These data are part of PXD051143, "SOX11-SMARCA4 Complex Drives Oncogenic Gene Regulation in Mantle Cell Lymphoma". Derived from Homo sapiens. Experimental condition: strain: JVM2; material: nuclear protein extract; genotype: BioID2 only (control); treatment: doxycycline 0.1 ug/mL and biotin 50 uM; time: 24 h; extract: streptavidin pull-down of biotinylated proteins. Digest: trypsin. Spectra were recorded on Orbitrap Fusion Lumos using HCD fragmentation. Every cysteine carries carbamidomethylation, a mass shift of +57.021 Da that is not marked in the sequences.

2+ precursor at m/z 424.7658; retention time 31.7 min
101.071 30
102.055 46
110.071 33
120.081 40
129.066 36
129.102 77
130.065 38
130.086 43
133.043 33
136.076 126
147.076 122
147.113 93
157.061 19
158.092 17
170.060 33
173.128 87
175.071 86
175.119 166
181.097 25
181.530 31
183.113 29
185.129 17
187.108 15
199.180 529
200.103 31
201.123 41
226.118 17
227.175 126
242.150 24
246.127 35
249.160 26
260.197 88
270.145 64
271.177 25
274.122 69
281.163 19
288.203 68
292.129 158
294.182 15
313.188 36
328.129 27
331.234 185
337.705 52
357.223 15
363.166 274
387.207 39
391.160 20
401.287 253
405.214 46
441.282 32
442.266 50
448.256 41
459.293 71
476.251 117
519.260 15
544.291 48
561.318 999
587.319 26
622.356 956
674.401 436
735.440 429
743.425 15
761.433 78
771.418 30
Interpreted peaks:
  147.113 y1
  260.197 y2
  331.234 y3
  459.293 y4
  622.356 y5
  735.440 y6
  227.175 b2
  129.102 y1-H2O
  130.086 y1-NH3
  441.282 y4-H2O
  442.266 y4-NH3
  199.180 a2
  313.188 QAL internal
  363.166 YQA internal
  405.214 LYQ internal
  476.251 LYQA internal
  101.071 imm(Q)
  136.076 imm(Y)
Sequence: LLYQALK, probability 0.99
Chemical formula: C41H69N9O10
Theoretical neutral mass: 847.5167 Da
Backbone bonds with an ion: 6 of 6
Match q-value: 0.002